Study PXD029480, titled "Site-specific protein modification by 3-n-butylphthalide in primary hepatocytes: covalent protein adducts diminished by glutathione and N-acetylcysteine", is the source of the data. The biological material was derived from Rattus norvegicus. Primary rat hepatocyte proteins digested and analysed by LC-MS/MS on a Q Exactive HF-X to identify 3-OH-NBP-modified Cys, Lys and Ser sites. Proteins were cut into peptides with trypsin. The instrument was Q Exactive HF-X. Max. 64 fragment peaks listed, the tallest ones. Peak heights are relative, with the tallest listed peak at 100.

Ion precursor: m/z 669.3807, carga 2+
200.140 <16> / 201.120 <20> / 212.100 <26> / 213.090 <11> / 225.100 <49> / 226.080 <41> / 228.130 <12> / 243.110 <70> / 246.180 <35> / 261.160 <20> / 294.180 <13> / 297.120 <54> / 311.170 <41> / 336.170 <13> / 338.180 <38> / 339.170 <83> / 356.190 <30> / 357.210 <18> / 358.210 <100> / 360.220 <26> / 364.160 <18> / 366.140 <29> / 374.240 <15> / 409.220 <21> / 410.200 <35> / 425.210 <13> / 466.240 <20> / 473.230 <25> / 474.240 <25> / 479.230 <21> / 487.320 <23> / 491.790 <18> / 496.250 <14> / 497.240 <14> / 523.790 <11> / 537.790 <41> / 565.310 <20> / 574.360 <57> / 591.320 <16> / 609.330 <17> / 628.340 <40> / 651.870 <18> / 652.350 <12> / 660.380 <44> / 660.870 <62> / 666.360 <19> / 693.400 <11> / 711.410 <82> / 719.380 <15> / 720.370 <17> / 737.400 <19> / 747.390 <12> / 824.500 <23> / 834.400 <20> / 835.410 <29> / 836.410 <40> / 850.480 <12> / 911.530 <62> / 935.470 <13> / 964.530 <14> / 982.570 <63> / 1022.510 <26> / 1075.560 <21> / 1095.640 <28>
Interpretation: QNLASIHSLQVK, secure
Molecular formula: C58H100N18O18
Calculated monoisotopic mass: 1336.7463 Da
Precursor error: +0.4 ppm
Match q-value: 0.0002
Protein: Glycine N-acyltransferase (Glyat, Q5PQT3)
Position in protein: 116-127
Organism: Rattus norvegicus
Measured neutral mass: 1336.747 Da
Specificity: one end was not made by the enzyme
Order not fixed by the main ion series: Q1-N2, V11-K12
Peak annotations: b2-H2O at 225.100, b2-NH3 at 226.080, b2 at 243.110, y2 at 246.180, b3-H2O at 338.180, b3-NH3 at 339.170, b3 at 356.190, y3-NH3 at 357.210, y3 at 374.240, b4-H2O at 409.220, b4-NH3 at 410.200, internal-HSLQ at 466.240, y4 at 487.320, y9 2+ at 491.790, b5-H2O at 496.250, b5-NH3 at 497.240, b10-H2O 2+ at 537.790, y5 at 574.360, b6-H2O at 609.330, precursor-H2O 2+ at 660.380, precursor-NH3 2+ at 660.870, y6-H2O at 693.400, y6 at 711.410, b7-NH3 at 747.390, y7 at 824.500, b8-NH3 at 834.400, y8 at 911.530, b9 at 964.530, y9 at 982.570, b10-NH3 at 1075.560, y10 at 1095.640